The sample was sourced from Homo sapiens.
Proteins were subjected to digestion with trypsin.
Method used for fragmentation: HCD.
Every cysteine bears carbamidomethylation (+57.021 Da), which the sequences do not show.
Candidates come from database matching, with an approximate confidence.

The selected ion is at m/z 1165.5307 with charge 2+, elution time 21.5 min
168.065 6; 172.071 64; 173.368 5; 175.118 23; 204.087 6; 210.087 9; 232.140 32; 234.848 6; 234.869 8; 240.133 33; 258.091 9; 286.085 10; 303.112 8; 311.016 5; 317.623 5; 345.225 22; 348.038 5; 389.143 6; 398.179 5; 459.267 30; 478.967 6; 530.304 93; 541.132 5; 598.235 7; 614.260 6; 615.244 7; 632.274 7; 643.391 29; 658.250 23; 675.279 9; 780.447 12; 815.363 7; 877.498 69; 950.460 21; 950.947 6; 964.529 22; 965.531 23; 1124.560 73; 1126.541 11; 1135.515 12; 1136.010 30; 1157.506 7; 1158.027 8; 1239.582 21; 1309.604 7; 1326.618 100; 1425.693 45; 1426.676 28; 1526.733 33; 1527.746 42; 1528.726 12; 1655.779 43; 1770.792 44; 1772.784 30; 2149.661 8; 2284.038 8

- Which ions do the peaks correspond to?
  175.118 = y(1)+ +R | 232.140 = y(2)+ +G | 345.225 = y(3)+ +I | 459.267 = y(4)+ +N | 530.304 = y(5)+ +A | 643.391 = y(6)+ +I | 780.447 = y(7)+ +H | 877.498 = y(8)+ +P | 964.529 = y(9)+ +S | 1124.560 = y(10)+ +C | 1239.582 = y(11)+ +D | 1326.618 = y(12)+ +S | 1425.693 = y(13)+ +V | 1526.733 = y(14)+ +T | 1655.779 = y(15)+ +E | 1770.792 = y(16)+ +D | 172.071 = b(1)+ +(carb)-Q | 303.112 = b(2)+ +M | 675.279 = b(5)+ +EKD | 1309.604 = y(12)-NH3+ | 286.085 = b(2)-NH3+ | 658.250 = b(5)-NH3+ | 965.531 = y(9)+ M+1 | 1527.746 = y(14)+ M+1

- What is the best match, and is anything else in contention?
  1. (carb)-QMEKDETVSDCSPHIANIGR (confidence 99%)

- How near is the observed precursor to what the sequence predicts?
  The calculated m/z comes out at 1165.5286, for an error of +1.8 ppm.

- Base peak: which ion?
  m/z 1326.618 represents y(12)+, namely the last 12 residues (SDCSPHIANIGR), charge 1+.

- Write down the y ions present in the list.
  y1, y2, y3, y4, y5, y6, y7, y8, y9, y10, y11, y12, y13, y14, y15 and y16.